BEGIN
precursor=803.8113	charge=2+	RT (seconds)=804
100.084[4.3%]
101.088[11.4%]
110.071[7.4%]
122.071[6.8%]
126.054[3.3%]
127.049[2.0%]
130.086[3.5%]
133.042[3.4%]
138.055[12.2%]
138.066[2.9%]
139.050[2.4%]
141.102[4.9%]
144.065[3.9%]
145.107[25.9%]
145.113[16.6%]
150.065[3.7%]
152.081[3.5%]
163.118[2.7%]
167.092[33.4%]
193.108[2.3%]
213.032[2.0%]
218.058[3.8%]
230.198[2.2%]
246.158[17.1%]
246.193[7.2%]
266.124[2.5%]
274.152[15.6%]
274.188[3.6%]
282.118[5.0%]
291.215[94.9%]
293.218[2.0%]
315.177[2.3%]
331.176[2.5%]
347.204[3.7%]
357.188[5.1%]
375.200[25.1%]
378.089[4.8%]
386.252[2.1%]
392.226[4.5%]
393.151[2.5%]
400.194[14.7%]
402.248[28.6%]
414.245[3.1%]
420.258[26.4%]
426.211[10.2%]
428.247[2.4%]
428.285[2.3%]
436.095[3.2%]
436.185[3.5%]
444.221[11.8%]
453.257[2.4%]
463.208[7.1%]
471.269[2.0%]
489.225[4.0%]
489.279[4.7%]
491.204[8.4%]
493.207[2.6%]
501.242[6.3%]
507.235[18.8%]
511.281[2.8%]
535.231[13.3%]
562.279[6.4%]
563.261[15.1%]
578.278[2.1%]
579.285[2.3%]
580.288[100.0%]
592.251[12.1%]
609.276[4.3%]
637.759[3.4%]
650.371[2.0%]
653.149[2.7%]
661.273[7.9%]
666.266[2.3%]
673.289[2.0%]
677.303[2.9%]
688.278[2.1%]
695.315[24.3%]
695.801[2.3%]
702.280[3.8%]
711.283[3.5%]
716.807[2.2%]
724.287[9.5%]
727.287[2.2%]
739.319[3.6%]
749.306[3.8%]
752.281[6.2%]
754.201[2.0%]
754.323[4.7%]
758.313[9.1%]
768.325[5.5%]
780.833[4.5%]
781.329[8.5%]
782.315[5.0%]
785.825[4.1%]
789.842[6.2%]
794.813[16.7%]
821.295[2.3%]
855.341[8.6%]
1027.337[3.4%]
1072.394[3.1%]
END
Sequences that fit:
* (+144.10)-ETC(+57.02)GC(+57.02)C(+57.02)DC(+57.02)EK(+144.10) (confidence 0.99)
PTMs: an iTRAQ 4-plex tag on the N-terminus, carbamidomethylation on C3, carbamidomethylation on C5, carbamidomethylation on C6, carbamidomethylation on C8 and an iTRAQ 4-plex tag on K10; Theoretical neutral mass: 1605.6135 Da; Error: -3.4 ppm; Bonds covered: 9 of 9; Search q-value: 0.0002; Organism: Homo sapiens
What each peak is: 291.22: y1 +K(+144.10), 420.26: y2 +E, 580.29: y3 +C(+57.02), 695.32: y4 +D, 855.34: y5 +C(+57.02), 1072.39: y7 +GC(+57.02), 274.15: b1 +(+144.10)-E, 375.20: b2 +T, 535.23: b3 +C(+57.02), 592.25: b4 +G, 752.28: b5 +C(+57.02), 1027.34: b7 +C(+57.02)D, 274.19: y1-NH3, 402.25: y2-H2O, 562.28: y3-H2O, 563.26: y3-NH3, 677.30: y4-H2O, 357.19: b2-H2O, 246.16: a1, 347.20: a2, 507.24: a3, 724.29: a5, 794.81: precursor-H2O++, 218.06: int(C(+57.02)G), 378.09: int(C(+57.02)GC(+57.02)), 436.10: int(C(+57.02)C(+57.02)D), 133.04: Imm-C(cam), 145.11: whole tag

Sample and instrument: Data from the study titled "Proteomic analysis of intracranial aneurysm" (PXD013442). The specimen is from Homo sapiens. Conditions of this sample: material: brain vessel tissue; groups in itraq mix: control and three intracranial aneurysm subgroups (pooled). Proteolysis was carried out with trypsin. Instrument used: LTQ Orbitrap. Fragmentation used: HCD.